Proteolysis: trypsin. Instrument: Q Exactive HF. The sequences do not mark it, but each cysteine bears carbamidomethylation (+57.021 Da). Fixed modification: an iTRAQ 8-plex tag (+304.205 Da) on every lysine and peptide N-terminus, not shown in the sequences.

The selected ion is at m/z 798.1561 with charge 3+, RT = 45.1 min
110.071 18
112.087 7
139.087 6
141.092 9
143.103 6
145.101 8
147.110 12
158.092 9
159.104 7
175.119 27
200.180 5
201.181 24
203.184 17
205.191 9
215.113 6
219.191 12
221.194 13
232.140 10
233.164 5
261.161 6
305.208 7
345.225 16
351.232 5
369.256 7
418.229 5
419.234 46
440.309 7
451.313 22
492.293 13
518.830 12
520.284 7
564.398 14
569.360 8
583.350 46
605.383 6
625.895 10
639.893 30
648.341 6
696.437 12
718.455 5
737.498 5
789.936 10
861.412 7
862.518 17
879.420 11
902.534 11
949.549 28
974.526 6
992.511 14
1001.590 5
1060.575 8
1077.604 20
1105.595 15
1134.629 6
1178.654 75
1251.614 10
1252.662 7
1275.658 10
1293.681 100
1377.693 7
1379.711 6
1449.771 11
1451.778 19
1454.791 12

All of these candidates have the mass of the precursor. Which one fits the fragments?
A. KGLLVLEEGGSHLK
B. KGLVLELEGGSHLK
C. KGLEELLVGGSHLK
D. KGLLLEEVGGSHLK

C fits best. Per candidate, the matched b and y ions number 6 for A, 6 for B, 11 for C and 8 for D.

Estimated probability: 0.99
Ions assigned: 583.350 (b(5)++); 639.893 (b(6)++); 451.313 (y(1)+); 110.071 (imm(H)); 564.398 (y(2)+); 492.293 (y(7)-H2O++); 518.830 (b(4)++); 696.437 (b(7)++); 902.534 (y(6)+); 369.256 (b(1)++); 305.208 (whole tag); 605.383 (y(9)-H2O++); 1001.590 (y(7)+); 737.498 (b(1)+); 351.232 (y(3)++)